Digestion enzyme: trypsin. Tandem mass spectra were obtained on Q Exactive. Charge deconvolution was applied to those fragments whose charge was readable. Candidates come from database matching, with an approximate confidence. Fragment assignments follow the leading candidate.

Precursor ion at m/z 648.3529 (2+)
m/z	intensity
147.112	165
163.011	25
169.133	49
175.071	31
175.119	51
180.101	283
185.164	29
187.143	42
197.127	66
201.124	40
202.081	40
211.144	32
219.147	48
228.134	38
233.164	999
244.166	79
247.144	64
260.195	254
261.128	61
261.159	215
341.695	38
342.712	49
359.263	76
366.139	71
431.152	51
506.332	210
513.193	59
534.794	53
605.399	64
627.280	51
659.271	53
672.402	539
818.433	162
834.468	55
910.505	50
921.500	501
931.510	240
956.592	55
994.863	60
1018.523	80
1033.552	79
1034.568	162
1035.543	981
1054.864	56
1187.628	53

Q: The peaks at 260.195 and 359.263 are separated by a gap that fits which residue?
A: gap=99.068; residue=valine (V); residue mass=99.068

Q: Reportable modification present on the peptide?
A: No, there is none to report.

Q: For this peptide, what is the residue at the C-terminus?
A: Lysine (K)

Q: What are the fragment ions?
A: y1 (147.112) | int(NS) (202.081) | int(VF-CO) (219.147) | int(LN) (228.134) | a2 (233.164) | int(VF) (247.144) | y2 (260.195) | b2 (261.159) | y3 (359.263) | int(NSND) (431.152) | y4 (506.332) | y5 (605.399) | y7 (834.468) | y8 (921.500) | y9-NH3 (1018.523) | y9 (1035.543)

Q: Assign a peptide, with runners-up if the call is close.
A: FLNSNDVFVLK 99%

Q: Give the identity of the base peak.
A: Peak at m/z 233.164, assigned a2: the first 2 residues (FL), charge 1+, minus CO.

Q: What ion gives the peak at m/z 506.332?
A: m/z 506.332 is labelled y4, which refers to the last 4 residues (FVLK), charge 1+.

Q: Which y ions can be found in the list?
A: y1, y2, y3, y4, y5, y7, y8 and y9.

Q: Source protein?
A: Villin-1 (VIL1, P09327), residues 539 to 549.